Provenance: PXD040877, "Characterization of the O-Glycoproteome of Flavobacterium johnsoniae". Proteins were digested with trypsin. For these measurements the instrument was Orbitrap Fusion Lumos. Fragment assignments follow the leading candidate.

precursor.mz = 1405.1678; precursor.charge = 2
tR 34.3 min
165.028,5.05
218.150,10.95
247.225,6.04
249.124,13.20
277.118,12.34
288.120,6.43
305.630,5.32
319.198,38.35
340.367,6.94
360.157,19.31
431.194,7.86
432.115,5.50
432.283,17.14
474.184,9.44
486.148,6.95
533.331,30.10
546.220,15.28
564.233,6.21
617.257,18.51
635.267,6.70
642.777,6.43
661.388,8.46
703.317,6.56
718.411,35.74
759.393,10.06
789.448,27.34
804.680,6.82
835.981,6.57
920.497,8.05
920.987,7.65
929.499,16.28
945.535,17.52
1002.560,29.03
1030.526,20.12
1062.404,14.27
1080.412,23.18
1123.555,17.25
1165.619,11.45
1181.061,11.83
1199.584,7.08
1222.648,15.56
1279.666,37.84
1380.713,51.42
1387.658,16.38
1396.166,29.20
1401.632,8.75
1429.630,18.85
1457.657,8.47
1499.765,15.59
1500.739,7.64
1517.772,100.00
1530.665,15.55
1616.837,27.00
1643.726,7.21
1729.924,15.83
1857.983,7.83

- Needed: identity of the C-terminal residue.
  Lysine, K.

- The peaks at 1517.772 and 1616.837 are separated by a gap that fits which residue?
  The difference is 99.065, which corresponds to valine (V), residue mass 99.068.

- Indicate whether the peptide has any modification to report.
  No modification to report.

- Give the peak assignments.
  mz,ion
218.150,y2
319.198,y3
432.283,y4
533.331,y5
661.388,y6
718.411,y7
789.448,y8
945.535,y10
1002.560,y11
1165.619,y12
1222.648,y13
1279.666,y14
1380.713,y15
1517.772,y16
759.393,y16^2
1616.837,y17
1729.924,y18
1857.983,y20
929.499,y20^2
1030.526,y22^2
1123.555,y24^2
1181.061,y25^2
277.118,b2
564.233,b5
635.267,b6
1080.412,b11
1429.630,b14
1530.665,b15
1499.765,y16-H2O
1500.739,y16-NH3
920.497,y20-H2O^2
920.987,y20-NH3^2
360.157,b3-H2O
431.194,b4-H2O
546.220,b5-H2O
617.257,b6-H2O
1062.404,b11-H2O
249.124,a2
1401.632,a14
1396.166,p-H2O^2
288.120,internal TAD

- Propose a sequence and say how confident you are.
  EFTADADSDGALVHTGGYGGVAGQTLTAK - near certain, 99%

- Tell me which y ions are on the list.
  y2, y3, y4, y5, y6, y7, y8, y10, y11, y12, y13, y14, y15, y16, y17, y18, y20, y22, y24 and y25.

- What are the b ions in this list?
  b2, b5, b6, b11, b14 and b15.

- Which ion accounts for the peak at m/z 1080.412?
  Ion: b11. m/z: 1080.412. Corresponds to the first 11 residues (EFTADADSDGA), charge 1+.

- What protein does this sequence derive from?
  Hypothetical lipoprotein (Fjoh_0561, A5FMH4), residues 75 to 103.